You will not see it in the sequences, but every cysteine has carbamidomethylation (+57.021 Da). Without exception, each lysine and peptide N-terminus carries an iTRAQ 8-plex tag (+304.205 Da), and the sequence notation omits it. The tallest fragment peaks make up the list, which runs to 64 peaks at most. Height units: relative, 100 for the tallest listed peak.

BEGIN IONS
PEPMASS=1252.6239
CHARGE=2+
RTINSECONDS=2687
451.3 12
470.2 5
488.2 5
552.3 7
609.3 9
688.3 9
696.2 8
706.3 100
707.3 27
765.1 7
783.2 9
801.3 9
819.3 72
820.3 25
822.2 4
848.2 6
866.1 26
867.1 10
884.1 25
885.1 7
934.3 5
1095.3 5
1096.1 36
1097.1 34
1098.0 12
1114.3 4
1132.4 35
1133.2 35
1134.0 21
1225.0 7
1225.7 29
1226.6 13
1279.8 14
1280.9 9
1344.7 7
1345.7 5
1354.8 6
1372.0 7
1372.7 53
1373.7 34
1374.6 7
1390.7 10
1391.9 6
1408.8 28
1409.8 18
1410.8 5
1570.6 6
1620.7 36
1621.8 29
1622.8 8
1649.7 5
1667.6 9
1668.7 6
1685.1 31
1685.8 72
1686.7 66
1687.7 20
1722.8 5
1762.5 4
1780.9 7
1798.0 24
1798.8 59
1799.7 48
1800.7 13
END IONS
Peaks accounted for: 451.3: y1 +K, 706.3: y4 +PGT, 819.3: y5 +I, 934.3: y6 +D, 1132.4: y8 +PT, 1279.8: y9 +F, 1408.8: y10 +E, 1620.7: y12 +PD, 696.2: b4, 783.2: b5 +S, 884.1: b6 +T, 1225.7: b9 +PDE, 1372.7: b10 +F, 1570.6: b12 +PT, 1685.8: b13 +D, 1798.8: b14 +I, 688.3: y4-18, 1390.7: y10-18, 765.1: b5-18, 1667.6: b13-18, 1780.9: b14-18, 609.3: b3 or y3, 707.3: y4 iso1, 820.3: y5 iso1, 885.1: b6 iso1, 1226.6: b9 iso1, 1280.9: y9 iso1, 1373.7: b10 iso1, 1391.9: y10-18 iso1, 1409.8: y10 iso1, 1621.8: y12 iso1, 1668.7: b13-18 iso1, 1686.7: b13 iso1, 1799.7: b14 iso1
Best candidate: SCGSSTPDEFPTDIPGTK (99%)
PTMs: only the fixed ones; Theoretical neutral mass: 2503.2362 Da; Mass error: -1.2 ppm; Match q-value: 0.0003; Order not fixed by the main ion series: S1-S4, P7-D8, P11-T12, P15-T17

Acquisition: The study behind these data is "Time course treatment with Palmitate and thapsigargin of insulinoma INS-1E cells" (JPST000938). The biological material was derived from Rattus rattus. Recorded for this sample: material: INS-1E insulinoma cells; strain: INS-1E. The digestion used trypsin. The mass spectrometer used was LTQ Orbitrap Velos, with CID as the fragmentation method. Fragment m/z values are accurate only to about 0.5.